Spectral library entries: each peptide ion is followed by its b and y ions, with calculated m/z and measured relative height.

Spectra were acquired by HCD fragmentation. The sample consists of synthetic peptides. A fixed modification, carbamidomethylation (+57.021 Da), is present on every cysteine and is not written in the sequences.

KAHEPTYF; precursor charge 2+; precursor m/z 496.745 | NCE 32
166.09 999 y1
200.14 40 b2
233.62 10 b4²⁺
282.15 60 b5²⁺
329.15 509 y2
332.67 320 b6²⁺
337.20 160 b3
414.21 340 b7²⁺
466.24 390 b4
527.25 110 y4
563.29 40 b5
664.34 310 b6
793.35 10 y6
827.40 200 b7

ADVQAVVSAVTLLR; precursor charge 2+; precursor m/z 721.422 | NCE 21
175.12 100 y1
187.07 20 b2
286.14 170 b3
288.20 120 y2
401.29 110 y3
414.20 260 b4
485.24 599 b5
502.33 290 y4
578.86 240 y11²⁺
584.30 729 b6
601.40 240 y5
628.39 140 y12²⁺
672.44 310 y6
683.37 360 b7
759.47 799 y7
770.40 120 b8
841.44 50 b9
858.54 999 y8
940.51 90 b10
957.61 509 y9
1028.65 400 y10
1041.56 30 b11
1156.70 80 y11
1267.73 10 b13

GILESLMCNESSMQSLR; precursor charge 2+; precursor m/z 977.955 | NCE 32
171.11 160 b2
175.12 180 y1
284.20 210 b3
288.20 80 y2
375.24 190 y3
413.24 50 b4
500.27 100 b5
503.29 130 y4
606.26 20 y10²⁺
613.36 40 b6
634.33 120 y5
671.78 20 y11²⁺
721.37 190 y6
744.40 20 b7
808.40 410 y7
937.44 200 y8
1051.48 400 y9
1211.51 989 y10
1342.55 999 y11
1455.64 310 y12
1542.67 450 y13
1671.71 140 y14
1784.80 30 y15

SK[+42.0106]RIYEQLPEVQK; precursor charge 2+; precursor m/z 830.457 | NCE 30
147.11 160 y1
258.14 290 b2
275.17 210 y2
374.24 200 y3
414.25 60 b3
474.25 110 b7²⁺
503.28 20 y4
527.33 40 b4
530.79 110 b8²⁺
579.32 70 b9²⁺
600.34 539 y5
643.84 90 b10²⁺
690.39 50 b5
693.37 40 b11²⁺
713.42 60 y6
757.40 10 b12²⁺
819.44 150 b6
841.48 30 y7
947.49 270 b7
970.52 20 y8
1060.58 999 b8
1133.58 10 y9
1246.67 20 y10
1286.67 509 b10
1385.74 330 b11
1513.80 130 b12